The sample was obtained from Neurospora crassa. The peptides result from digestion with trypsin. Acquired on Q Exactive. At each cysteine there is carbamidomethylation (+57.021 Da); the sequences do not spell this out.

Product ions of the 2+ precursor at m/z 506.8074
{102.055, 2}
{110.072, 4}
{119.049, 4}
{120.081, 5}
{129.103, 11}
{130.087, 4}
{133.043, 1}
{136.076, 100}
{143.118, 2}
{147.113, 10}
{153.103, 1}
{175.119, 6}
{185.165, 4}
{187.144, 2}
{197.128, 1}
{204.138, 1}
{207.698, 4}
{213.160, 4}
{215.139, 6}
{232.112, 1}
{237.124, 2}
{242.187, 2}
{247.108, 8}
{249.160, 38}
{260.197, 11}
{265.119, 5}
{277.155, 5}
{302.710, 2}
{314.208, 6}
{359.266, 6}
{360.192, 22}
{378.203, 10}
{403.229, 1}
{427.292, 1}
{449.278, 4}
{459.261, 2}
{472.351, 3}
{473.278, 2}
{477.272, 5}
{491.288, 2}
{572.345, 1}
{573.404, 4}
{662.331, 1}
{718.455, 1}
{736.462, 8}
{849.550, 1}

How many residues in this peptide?
8 residues in total.

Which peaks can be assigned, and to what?
147.113 y1 | 260.197 y2 | 359.266 y3 | 472.351 y4 | 573.404 y5 | 736.462 y6 | 849.550 y7 | 277.155 b2 | 129.103 y1-H2O | 130.087 y1-NH3 | 242.187 y2-H2O | 718.455 y6-H2O | 249.160 a2 | 185.165 internal LV-CO | 187.144 internal TL-CO | 197.128 internal TL-H2O | 213.160 internal LV | 215.139 internal TL | 237.124 internal YT-CO | 247.108 internal YT-H2O | 265.119 internal YT | 314.208 internal TLV | 360.192 internal LYT-H2O | 378.203 internal LYT | 427.292 internal TLVL | 477.272 internal YTLV | 491.288 internal LYTL | 136.076 immonium Y

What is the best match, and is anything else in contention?
YLYTLVLK, very high

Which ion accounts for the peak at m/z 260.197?
Ion: y2. m/z: 260.197. Corresponds to the last 2 residues (LK), charge 1+.